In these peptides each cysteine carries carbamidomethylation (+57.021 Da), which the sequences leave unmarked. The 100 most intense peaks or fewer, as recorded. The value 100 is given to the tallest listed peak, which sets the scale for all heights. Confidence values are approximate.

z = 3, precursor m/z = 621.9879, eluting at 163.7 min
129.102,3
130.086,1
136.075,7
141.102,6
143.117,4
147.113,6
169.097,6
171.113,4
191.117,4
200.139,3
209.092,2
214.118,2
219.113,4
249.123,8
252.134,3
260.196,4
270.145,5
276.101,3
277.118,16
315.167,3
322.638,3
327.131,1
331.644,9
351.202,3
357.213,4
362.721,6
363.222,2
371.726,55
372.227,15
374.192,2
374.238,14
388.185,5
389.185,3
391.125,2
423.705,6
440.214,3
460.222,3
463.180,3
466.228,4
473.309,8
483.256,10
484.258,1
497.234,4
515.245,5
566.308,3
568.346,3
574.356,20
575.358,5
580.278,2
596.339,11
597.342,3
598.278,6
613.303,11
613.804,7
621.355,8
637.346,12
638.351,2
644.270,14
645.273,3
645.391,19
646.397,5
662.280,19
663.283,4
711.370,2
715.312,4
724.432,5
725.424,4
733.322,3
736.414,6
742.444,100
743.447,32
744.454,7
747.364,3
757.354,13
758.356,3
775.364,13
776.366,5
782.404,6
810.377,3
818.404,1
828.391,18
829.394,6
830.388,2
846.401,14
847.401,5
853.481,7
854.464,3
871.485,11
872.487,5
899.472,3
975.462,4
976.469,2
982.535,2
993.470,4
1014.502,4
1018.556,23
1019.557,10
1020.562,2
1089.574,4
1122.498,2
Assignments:
y1 +K	147.113
y2 +I	260.196
y3 +N	374.238
y4 +V	473.309
y5 +T	574.356
y6 +A	645.391
y7 +P	742.444
y7^2	371.726
y8 +E	871.485
y9 +F	1018.556
b2 +LG	171.113
b6	515.245
b7 +M(+15.99)	662.280
b8 +L	775.364
b9 +A	846.401
b10 +F	993.470
y1-18	129.102
y1-17	130.086
y3-17	357.213
y7-18	724.432
y7-17	725.424
y7-18^2	362.721
y8-18	853.481
y8-17	854.464
b5-18	440.214
b6-18	497.234
b7-64	598.278
b7-18	644.270
b8-64	711.370
b8-18	757.354
b9-64	782.404
b9-18	828.391
b10-18	975.462
a2	143.117
a9	818.404
internal-PA-28	141.102
internal-PA	169.097
internal-AF-28	191.117
internal-VN	214.118
internal-AF	219.113
internal-FE-28	249.123
internal-PAT-18	252.134
internal-PAT	270.145
internal-AGM(+15.99)	276.101
internal-FE	277.118
internal-TVN	315.167
internal-AGM(+15.99)L	389.185
internal-DAGM(+15.99)	391.125
internal-PATVN	483.256
internal-PATVNI	596.339
y7-18^2 13C	363.222
y7^2 13C	372.227
internal-PATVN 13C	484.258
y5 13C	575.358
internal-PATVNI 13C	597.342
b7-18 13C	645.273
y6 13C	646.397
b7 13C	663.283
y7 13C	743.447
y7 13C2	744.454
b8-18 13C	758.356
b8 13C	776.366
b9-18 13C	829.394
b9 13C	847.401
y8 13C	872.487
b10-18 13C	976.469
y9 13C	1019.557
y9 13C2	1020.562
Peptide matches:
1) LGTDAGM(+15.99)LAFEPATVNIK (prob. 0.99)
Modifications: oxidation on M7
Precursor error: -1.6 ppm
Intensity explained: 82%
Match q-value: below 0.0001
Neutral mass: 1862.942 Da

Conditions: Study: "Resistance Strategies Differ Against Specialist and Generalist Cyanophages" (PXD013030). Recorded for this sample: organism: Synechococcus; treatment: uninfected. Digestion enzyme: trypsin. Acquisition: HCD on Q Exactive.